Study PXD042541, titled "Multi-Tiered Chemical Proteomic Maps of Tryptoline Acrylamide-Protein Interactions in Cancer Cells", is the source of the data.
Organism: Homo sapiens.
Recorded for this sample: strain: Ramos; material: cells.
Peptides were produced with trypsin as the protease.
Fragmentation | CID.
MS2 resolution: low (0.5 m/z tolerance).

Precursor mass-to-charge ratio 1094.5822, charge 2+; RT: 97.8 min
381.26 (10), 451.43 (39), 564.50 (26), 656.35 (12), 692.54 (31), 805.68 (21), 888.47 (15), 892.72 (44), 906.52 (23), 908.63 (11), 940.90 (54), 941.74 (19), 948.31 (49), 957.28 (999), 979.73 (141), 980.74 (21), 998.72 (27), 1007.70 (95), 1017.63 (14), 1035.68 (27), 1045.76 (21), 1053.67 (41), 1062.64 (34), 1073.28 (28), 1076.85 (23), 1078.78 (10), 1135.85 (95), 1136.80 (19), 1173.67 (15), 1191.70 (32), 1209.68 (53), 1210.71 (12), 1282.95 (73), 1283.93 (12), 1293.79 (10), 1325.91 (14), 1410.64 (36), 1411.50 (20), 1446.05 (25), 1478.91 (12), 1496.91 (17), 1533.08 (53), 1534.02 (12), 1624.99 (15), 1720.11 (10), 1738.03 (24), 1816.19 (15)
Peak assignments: 451.43 y1, 564.50 y2, 692.54 y3, 805.68 y4, 892.72 y5, 979.73 y6, 1078.78 y7, 1135.85 y8, 1282.95 y9, 1446.05 y10, 1533.08 y11, 957.28 y15++, 1007.70 y16++, 906.52 b9, 1053.67 b10, 1209.68 b12, 1496.91 b15, 1738.03 b17, 948.31 y15-H2O++, 998.72 y16-H2O++, 888.47 b9-H2O, 1035.68 b10-H2O, 1191.70 b12-H2O, 980.74 y6 isotope, 1136.80 y8 isotope, 1210.71 b12 isotope, 1283.93 y9 isotope, 1534.02 y11 isotope
First choice: SSTPPGESYFGVSSLQLK[TMTpro]
How sure: secure
PTMs: a TMTpro tag on K18 | Error: +5.2 ppm | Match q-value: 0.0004 | From protein: Serine/arginine repetitive matrix protein 2 (SRRM2, Q9UQ35) | Species: Homo sapiens | Observed mass: 2187.150 Da | Stretches of unproven order: P4-E7